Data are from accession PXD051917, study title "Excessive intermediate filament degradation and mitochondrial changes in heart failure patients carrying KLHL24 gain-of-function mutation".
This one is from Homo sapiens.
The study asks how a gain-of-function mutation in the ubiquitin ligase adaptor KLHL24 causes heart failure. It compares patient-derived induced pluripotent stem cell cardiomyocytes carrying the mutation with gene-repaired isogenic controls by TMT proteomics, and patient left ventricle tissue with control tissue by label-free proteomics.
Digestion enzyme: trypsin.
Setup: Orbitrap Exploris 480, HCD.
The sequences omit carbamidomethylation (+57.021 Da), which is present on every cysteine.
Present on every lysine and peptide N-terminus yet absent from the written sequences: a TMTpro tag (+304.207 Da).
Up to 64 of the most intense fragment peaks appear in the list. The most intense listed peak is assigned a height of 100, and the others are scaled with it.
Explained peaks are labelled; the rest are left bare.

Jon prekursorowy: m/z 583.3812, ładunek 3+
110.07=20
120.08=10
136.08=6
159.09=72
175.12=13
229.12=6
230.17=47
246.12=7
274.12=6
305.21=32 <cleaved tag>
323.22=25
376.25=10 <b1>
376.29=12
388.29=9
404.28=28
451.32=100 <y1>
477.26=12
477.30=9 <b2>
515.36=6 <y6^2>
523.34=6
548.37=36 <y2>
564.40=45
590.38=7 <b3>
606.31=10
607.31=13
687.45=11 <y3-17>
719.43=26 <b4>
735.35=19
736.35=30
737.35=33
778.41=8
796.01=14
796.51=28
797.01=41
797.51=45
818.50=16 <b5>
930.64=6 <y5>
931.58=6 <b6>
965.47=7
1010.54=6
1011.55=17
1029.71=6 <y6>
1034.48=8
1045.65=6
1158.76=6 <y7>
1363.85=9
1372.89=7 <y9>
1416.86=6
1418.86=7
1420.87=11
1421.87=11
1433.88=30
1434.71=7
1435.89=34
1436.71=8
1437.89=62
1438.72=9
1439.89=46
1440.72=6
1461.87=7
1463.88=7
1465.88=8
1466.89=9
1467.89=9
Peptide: ATLEVILRPK [0.99]
PTMs: only the fixed ones
Chemical formula: C68[13C]14H144N16[15N]4O20
Calculated monoisotopic mass: 1747.1217 Da
Precursor error: +0.0 ppm
Backbone bonds with an ion: 8 of 9
Source protein: Exosome complex component RRP46 (EXOSC5, Q9NQT4)
Measured neutral mass: 1747.122 Da
Residues the ladder does not order: L7-R8